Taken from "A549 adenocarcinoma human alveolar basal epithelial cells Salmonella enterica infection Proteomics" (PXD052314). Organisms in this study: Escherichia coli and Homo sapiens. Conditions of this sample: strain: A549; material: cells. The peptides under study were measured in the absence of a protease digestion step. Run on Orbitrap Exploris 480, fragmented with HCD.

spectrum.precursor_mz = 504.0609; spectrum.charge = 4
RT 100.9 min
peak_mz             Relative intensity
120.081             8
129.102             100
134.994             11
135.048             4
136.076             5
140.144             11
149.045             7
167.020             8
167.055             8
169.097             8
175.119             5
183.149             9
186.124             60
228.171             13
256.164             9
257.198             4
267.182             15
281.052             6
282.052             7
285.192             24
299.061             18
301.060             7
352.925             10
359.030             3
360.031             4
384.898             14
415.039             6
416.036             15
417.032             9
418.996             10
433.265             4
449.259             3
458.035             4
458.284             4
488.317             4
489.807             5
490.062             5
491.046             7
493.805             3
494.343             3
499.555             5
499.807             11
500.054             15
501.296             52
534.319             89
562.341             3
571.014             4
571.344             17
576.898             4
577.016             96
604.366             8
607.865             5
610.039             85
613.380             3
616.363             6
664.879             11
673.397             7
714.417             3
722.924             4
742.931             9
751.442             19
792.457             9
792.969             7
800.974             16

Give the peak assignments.
175.119 → y1
488.317 → y4
673.397 → y12²⁺
722.924 → y13²⁺
751.442 → y14²⁺
501.296 → y14³⁺
800.974 → y15²⁺
534.319 → y15³⁺
577.016 → y16³⁺
610.039 → y17³⁺
489.807 → y18⁴⁺
186.124 → b2
285.192 → b3
607.865 → y11-NH3²⁺
664.879 → y12-NH3²⁺
714.417 → y13-NH3²⁺
742.931 → y14-NH3²⁺
792.457 → y15-NH3²⁺
169.097 → b2-NH3
267.182 → b3-H2O
494.343 → b5-H2O
257.198 → a3
499.555 → p-H2O⁴⁺
499.807 → p-NH3⁴⁺
228.171 → internal KV
256.164 → internal VGV
120.081 → imm F
490.062 → y18⁴⁺+i
500.054 → p-NH3⁴⁺+i

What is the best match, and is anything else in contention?
GKVKVGVNGFGRIGRLVTR [confident]